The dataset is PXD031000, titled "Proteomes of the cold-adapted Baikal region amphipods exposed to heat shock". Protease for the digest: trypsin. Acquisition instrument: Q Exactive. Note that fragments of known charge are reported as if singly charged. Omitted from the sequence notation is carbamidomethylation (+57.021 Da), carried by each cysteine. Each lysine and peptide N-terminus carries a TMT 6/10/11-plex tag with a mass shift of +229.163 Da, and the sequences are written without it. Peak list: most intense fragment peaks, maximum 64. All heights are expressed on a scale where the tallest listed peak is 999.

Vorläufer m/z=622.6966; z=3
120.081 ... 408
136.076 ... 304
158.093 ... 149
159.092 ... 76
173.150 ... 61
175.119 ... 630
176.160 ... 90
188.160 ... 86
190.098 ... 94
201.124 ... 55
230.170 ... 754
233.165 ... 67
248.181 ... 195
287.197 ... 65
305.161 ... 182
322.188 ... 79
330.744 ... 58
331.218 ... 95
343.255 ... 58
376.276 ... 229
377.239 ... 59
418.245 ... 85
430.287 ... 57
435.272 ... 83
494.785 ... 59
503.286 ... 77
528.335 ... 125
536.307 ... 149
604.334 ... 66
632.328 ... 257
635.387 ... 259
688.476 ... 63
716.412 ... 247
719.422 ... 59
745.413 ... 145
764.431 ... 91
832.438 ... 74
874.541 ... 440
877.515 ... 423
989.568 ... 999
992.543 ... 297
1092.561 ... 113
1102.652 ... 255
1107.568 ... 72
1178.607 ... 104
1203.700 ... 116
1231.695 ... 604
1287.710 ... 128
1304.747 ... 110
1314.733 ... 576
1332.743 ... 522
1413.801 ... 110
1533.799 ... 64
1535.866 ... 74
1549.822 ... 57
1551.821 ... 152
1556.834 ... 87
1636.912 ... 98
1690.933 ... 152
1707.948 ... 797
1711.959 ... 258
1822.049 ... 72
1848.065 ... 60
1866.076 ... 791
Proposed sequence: TKADDLETVLFR (confidence 99%)
Monoisotopic mass: 1865.0664 Da
Error: +0.8 ppm
Explained intensity: 66%
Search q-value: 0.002
Observed mass: 1865.068 Da
Ion assignments: 175.119 = y1 | 322.188 = y2 | 435.272 = y3 | 635.387 = y5 | 764.431 = y6 | 877.515 = y7 | 992.543 = y8 | 1107.568 = y9 | 1178.607 = y10 | 1535.866 = y11 | 331.218 = b1 | 688.476 = b2 | 874.541 = b4 | 989.568 = b5 | 1102.652 = b6 | 1231.695 = b7 | 1332.743 = b8 | 716.412 = b9^2 | 158.093 = y1-17 | 305.161 = y2-17 | 418.245 = y3-17 | 1314.733 = b8-18 | 1413.801 = b9-18 | 1203.700 = a7 | 1304.747 = a8 | 1866.076 = prec | 201.124 = internal TV | 120.081 = immonium F | 230.170 = intact tag